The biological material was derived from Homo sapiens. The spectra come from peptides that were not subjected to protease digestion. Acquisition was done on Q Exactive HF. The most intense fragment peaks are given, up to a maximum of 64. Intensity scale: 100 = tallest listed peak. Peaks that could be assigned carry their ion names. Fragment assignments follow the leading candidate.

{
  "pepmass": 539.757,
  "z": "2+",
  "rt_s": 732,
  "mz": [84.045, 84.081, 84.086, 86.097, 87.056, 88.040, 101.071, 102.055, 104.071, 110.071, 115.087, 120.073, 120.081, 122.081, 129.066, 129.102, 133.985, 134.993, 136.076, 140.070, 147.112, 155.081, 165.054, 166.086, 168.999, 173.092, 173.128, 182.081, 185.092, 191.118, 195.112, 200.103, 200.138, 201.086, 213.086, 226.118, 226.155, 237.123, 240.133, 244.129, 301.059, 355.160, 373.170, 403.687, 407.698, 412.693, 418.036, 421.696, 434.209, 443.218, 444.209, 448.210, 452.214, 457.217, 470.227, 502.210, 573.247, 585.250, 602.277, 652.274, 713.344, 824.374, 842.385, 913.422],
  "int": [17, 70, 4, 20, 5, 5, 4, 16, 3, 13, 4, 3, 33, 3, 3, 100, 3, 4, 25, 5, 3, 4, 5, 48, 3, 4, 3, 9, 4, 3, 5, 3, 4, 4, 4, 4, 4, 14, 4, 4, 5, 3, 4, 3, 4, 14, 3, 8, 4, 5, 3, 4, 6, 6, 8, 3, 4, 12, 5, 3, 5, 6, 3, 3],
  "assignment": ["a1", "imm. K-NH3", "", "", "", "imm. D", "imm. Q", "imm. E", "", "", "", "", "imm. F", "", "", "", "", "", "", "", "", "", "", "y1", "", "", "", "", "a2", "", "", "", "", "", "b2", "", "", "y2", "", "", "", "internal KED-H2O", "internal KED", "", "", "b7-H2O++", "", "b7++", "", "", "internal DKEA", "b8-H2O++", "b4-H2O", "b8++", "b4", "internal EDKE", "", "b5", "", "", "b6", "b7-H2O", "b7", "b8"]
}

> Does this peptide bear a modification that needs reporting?
Yes. Mods: cyclisation to pyroglutamate on the N-terminus.

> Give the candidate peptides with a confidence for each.
#1 (pyro)-QTKEDKEAF: 99%